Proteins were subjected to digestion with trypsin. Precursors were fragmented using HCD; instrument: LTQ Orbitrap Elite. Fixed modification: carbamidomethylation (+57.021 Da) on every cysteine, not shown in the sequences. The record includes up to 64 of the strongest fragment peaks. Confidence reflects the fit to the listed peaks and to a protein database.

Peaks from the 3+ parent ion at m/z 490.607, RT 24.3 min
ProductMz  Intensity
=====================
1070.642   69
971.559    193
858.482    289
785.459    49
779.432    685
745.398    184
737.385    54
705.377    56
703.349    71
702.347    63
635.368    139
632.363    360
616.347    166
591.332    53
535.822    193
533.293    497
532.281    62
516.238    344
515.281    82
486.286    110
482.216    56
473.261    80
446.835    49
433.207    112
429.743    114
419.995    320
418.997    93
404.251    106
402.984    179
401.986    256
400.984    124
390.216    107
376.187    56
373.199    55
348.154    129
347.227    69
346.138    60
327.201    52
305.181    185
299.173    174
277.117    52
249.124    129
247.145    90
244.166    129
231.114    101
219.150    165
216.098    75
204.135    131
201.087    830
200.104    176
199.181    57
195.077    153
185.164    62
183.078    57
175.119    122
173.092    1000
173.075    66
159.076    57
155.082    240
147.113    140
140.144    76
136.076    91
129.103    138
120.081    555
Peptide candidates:
- AEAQVIIEQANKR (0.99)
Mods: none
Calculated monoisotopic mass: 1468.7998 Da
Matched intensity: 35%
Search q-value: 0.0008
Residues the ladder does not order: A1-E2, A3-Q4, Q9-K12
Identified fragments:
ion	m/z
y(1)+ +R	175.119
y(5)+	616.347
y(6)+ +E	745.398
y(6)++	373.199
y(7)+ +I	858.482
y(7)++	429.743
y(8)+ +I	971.559
y(8)++	486.286
y(9)+ +V	1070.642
y(9)++	535.822
y(11)++ +AQ	635.368
b(2)+ +AE	201.087
y(10)-NH3++	591.332
b(2)-H2O+	183.078
a(2)+	173.092
int(AQV)	299.173